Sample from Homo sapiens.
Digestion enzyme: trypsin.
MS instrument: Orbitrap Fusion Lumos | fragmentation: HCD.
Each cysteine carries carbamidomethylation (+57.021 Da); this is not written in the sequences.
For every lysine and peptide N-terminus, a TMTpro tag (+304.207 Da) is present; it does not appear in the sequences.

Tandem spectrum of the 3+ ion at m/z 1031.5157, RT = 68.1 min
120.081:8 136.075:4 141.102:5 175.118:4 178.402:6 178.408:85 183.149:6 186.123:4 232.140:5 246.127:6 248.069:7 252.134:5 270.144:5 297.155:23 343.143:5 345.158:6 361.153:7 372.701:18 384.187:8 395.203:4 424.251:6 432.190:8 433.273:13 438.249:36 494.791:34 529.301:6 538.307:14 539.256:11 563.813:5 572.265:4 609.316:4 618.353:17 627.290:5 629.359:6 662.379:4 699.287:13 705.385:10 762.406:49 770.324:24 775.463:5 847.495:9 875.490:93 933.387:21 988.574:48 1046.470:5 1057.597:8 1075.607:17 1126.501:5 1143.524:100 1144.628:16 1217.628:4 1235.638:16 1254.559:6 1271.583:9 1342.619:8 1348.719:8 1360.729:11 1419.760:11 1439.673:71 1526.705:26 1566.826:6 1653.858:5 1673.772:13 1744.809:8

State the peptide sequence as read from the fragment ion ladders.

For the precursor at m/z 1031.5157 in charge state 3+, the neutral mass is 3091.525 Da.

The y series is read from the C-terminus and starts from water plus a proton (19.018):
y1 175.118: +156.100 = R
y2 232.140: +57.022 = G
y3 395.203: +163.063 = Y
y5 539.256: +144.053 = a gap consistent with G + S
y6 699.287: +160.031 = C(+57.02)
y7 770.324: +71.037 = A
y8 933.387: +163.063 = Y
y9 1046.470: +113.083 = L/I
y10 1143.524: +97.054 = P
y11 1271.583: +128.059 = Q
y12 1342.619: +71.036 = A
y13 1439.673: +97.054 = P
y14 1526.705: +87.032 = S
y15 1673.772: +147.067 = F
y16 1744.809: +71.037 = A
End of the y ladder to MH+: 1347.72 = residues left unassigned

With a proton (1.007) as the starting point, the b ladder from the N-terminus reads:
b1 433.273: +432.266 = Q with the terminal +304.21
b3 618.353: +185.080 = a gap consistent with A + N, or G + Q
b4 705.385: +87.032 = S
b5 762.406: +57.021 = G
b6 875.490: +113.084 = L/I
b7 988.574: +113.084 = L/I
b8 1075.607: +87.033 = S
b9 1235.638: +160.031 = C(+57.02)
b10 1348.719: +113.081 = L/I
b11 1419.760: +71.041 = A
b12 1566.826: +147.066 = F
b13 1653.858: +87.032 = S

Sequence with mass gaps: Q[gap 185.080]SGLLSCLAFSPAQPLYAC[gap 144.053]YGR. L = Leu or Ile.

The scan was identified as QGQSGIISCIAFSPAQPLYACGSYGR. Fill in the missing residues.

- GQ: calculated 185.080, observed 185.080
- GS: calculated 144.053, observed 144.053
Calculated mass 3091.518 Da; observed 3091.525 Da.

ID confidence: very high
Ion assignments: y1+ (175.118); y2+ (232.140); y3+ (395.203); y5+ (539.256); y6+ (699.287); y7+ (770.324); y8+ (933.387); y9+ (1046.470); y10+ (1143.524); y10++ (572.265); y11+ (1271.583); y12+ (1342.619); y13+ (1439.673); y14+ (1526.705); y15+ (1673.772); y16+ (1744.809); b1+ (433.273); b3+ (618.353); b4+ (705.385); b5+ (762.406); b6+ (875.490); b7+ (988.574); b8+ (1075.607); b9+ (1235.638); b10+ (1348.719); b11+ (1419.760); b12+ (1566.826); b13+ (1653.858); y10-NH3+ (1126.501); y11-NH3+ (1254.559); y11-H2O++ (627.290); b8-H2O+ (1057.597); b9-H2O+ (1217.628); a6+ (847.495); int. SC (248.069); int. PAQ (297.155); int. ISC-H2O (343.143); int. CIA (345.158); int. ISC (361.153); int. SPAQ (384.187); int. SCIA (432.190); F immonium (120.081); Y immonium (136.075)